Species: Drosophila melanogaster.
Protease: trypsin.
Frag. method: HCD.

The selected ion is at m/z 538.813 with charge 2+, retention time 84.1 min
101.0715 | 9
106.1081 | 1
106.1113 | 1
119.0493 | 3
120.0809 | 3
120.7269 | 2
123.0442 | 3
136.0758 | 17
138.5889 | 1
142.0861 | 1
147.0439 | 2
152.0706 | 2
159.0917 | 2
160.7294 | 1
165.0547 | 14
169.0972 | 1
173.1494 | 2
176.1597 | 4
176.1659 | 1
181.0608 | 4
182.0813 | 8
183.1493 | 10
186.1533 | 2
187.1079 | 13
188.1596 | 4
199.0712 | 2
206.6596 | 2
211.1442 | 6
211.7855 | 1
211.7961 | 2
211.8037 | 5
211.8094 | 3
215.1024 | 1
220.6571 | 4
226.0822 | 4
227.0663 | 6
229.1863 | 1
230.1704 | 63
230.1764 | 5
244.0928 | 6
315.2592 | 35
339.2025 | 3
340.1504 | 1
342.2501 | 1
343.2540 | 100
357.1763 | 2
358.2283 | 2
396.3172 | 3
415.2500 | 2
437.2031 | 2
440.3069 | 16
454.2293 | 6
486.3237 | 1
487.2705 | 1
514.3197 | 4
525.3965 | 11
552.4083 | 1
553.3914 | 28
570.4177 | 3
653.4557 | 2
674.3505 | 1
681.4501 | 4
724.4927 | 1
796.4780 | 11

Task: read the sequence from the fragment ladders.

The neutral mass calculated from the precursor m/z 538.813 and charge 2+ is 1075.611 Da.

b ions: N-terminus first, starting mass one proton (1.007):
b1 343.2540: +342.2467 = L/I with the terminal +229.16
b2 440.3069: +97.0529 = P
b3 553.3914: +113.0845 = L/I
b4 681.4501: +128.0587 = Q
b5 796.4780: +115.0279 = D
Spacing between the final b ion and MH+ minus water: 262.13 = a gap (could be V + Y, in either order)

Partial sequence: [TMT6plex]-LPLQD[262.13]. Leu and Ile weigh the same, so both are written L.

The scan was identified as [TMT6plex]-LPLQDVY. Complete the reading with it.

Gap 262.13 -> VY (262.132)
Peptide mass: 1075.612 Da (calculated).

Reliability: confident
Marked peaks: imm(Q) 101.0715 | imm(Y) 136.0758 | y1 182.0813 | PL-CO internal 183.1493 | DV-CO internal 187.1079 | PL internal 211.1442 | DV internal 215.1024 | tag ion 230.1704 | QD internal 244.0928 | a1 315.2592 | PLQ internal 339.2025 | b1 343.2540 | LQD internal 357.1763 | b2 440.3069 | PLQD internal 454.2293 | a3 525.3965 | b3 553.3914 | a4 653.4557 | b4 681.4501 | b5 796.4780